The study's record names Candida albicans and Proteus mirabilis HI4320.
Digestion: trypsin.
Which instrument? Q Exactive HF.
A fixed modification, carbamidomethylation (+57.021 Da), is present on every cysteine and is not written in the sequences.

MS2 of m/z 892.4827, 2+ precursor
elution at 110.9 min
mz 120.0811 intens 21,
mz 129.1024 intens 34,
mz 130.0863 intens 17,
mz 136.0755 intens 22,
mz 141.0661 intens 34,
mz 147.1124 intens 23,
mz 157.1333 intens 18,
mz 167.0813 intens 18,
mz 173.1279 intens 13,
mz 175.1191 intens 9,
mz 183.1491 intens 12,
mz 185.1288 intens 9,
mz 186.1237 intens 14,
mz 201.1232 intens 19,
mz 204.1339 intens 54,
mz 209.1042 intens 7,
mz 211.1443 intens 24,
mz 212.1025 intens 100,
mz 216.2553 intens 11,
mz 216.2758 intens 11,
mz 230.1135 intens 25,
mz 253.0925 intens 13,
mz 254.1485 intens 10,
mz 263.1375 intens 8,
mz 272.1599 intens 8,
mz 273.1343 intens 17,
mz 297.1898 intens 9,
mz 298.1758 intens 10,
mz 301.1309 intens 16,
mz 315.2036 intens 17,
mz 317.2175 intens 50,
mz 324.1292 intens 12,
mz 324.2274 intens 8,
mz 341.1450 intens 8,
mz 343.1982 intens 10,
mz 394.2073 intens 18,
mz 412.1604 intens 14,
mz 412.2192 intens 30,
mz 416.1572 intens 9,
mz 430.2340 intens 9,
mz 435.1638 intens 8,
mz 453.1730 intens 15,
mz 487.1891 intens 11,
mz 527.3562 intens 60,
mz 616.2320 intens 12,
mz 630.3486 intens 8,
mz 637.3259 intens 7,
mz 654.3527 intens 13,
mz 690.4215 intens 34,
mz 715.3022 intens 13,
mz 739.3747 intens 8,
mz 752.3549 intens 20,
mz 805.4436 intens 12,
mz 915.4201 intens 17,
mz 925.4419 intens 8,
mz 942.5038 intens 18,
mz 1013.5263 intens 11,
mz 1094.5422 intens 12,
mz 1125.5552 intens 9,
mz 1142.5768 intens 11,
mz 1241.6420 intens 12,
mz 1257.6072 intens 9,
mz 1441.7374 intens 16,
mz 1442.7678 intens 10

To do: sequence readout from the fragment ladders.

In neutral form, the 2+ precursor at m/z 892.4827 has a mass of 1782.951 Da.

y ladder, read from the C-terminal end, beginning with water plus a proton (19.018):
y1 147.1124: +128.0946 = K
y2 204.1339: +57.0215 = G
y3 317.2175: +113.0836 = L/I
y5 527.3562: +210.1387 = possibly L/I + P (order not shown)
y6 690.4215: +163.0653 = Y
y7 805.4436: +115.0221 = D
y8 942.5038: +137.0602 = H
y9 1013.5263: +71.0225 = A
y10 1142.5768: +129.0505 = E
y11 1241.6420: +99.0652 = V
Difference between MH+ and the last y ion: 542.32 = a gap, not read here

Series: b; read from: N-terminus; start: a proton (1.007):
b? 230.1135: +229.1062 = possibly Q + T (order not shown)
b? 343.1982: +113.0847 = L/I
b? 430.2340: +87.0358 = S
b? 1094.5422: +664.3082 = a gap, not read here
b? 1257.6072: +163.0650 = Y

Joining the ladders at b 430.2340 and y 1241.6420: 113.09 = L/I

These singly charged ions give only part of the sequence: [229.1062 Da]LSLVEAHDY[210.1387 Da]LGK. Leu and Ile weigh the same, so both are written L.

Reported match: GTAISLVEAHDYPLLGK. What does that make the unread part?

229.1062 = GTA (calculated 229.106)
210.1387 = PL (calculated 210.137)
Calculated mass 1782.952 Da; observed 1782.951 Da.

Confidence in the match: 99%
Fragment assignments:
147.1124 → y(1)
204.1339 → y(2)
317.2175 → y(3)
527.3562 → y(5)
690.4215 → y(6)
805.4436 → y(7)
942.5038 → y(8)
1013.5263 → y(9)
1142.5768 → y(10)
1241.6420 → y(11)
230.1135 → b(3)
343.1982 → b(4)
430.2340 → b(5)
1094.5422 → b(11)
1257.6072 → b(12)
129.1024 → y(1)-H2O
130.0863 → y(1)-NH3
186.1237 → y(2)-H2O
1125.5552 → y(10)-NH3
141.0661 → b(2)-H2O
212.1025 → b(3)-H2O
412.2192 → b(5)-H2O
315.2036 → a(4)
157.1333 → int(AI-CO)
173.1279 → int(IS-CO)
183.1491 → int(PL-CO)
185.1288 → int(AI)
201.1232 → int(IS)
209.1042 → int(AH)
211.1443 → int(PL)
253.0925 → int(HD)
254.1485 → int(AIS-H2O)
272.1599 → int(AIS)
324.1292 → int(AHD)
324.2274 → int(PLL)
416.1572 → int(HDY)
453.1730 → int(EAHD)
487.1891 → int(AHDY)
136.0755 → imm Y